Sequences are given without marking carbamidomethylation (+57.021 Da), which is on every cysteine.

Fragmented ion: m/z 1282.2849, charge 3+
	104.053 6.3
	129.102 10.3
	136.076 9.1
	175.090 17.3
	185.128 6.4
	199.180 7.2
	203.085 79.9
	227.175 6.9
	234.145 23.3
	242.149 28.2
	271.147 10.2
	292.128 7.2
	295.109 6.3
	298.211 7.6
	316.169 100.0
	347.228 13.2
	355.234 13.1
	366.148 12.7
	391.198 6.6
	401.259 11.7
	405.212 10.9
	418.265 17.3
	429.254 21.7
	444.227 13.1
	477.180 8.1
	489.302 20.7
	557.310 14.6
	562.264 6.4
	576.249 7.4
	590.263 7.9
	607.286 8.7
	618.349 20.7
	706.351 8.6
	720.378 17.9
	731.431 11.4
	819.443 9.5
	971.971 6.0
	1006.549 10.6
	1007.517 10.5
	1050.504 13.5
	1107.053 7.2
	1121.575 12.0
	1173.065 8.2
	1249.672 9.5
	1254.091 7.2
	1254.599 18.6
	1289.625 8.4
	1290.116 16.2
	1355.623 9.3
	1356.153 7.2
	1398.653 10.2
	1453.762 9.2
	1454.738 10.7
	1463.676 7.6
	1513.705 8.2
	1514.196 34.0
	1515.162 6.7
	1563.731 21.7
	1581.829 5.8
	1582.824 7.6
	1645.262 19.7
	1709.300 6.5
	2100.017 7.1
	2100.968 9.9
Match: MAILQYVTESMAYMLSANMDQGFKDFQIEAAISK - 0.99
Mods: none; Calculated mass: 3843.8232 Da; Explained intensity: 75%; Cleavages seen: 22 of 33; Source protein: Very long-chain specific acyl-CoA dehydrogenase, mitochondrial (Acadvl, P50544); Species: Mus musculus; Measured neutral mass: 3843.833 Da; Order not fixed by the main ion series: M1-A2, T8-E9, S10-M11, Y13-M14, S16-D20, G22-F23, F26-Q27, S33-K34
Labelled peaks: 104.053 -> immonium M, 129.102 -> y1-H2O, 136.076 -> immonium Y, 175.090 -> a2, 185.128 -> internal AI, 199.180 -> internal IL-CO, 203.085 -> b2, 227.175 -> internal IL, 234.145 -> y2, 242.149 -> internal LQ, 292.128 -> internal QY, 295.109 -> internal YM, 298.211 -> internal AIL, 316.169 -> b3, 347.228 -> y3, 355.234 -> internal ILQ, 366.148 -> internal MAY, 391.198 -> internal QYV, 401.259 -> a4, 405.212 -> internal LQY, 418.265 -> y4, 429.254 -> b4, 489.302 -> y5, 557.310 -> b5, 618.349 -> y6, 720.378 -> b6, 731.431 -> y7, 819.443 -> b7, 1006.549 -> y9, 1050.504 -> y19^2, 1107.053 -> y20^2, 1121.575 -> y10, 1249.672 -> y11, 1254.091 -> y22^2, 1254.599 -> y22^2 M+1, 1289.625 -> y23^2, 1290.116 -> y23^2 M+1, 1398.653 -> y25^2, 1453.762 -> y13, 1513.705 -> y27^2, 1581.829 -> y14, 1582.824 -> y14 M+1, 2100.017 -> y19

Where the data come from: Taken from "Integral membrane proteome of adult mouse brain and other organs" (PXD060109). The sample was obtained from Mus musculus. The sample: genotype: wild type; material: heart; extract: integral membrane fraction (carbonate-extracted); time: adult. The protein sample was treated with trypsin for digestion.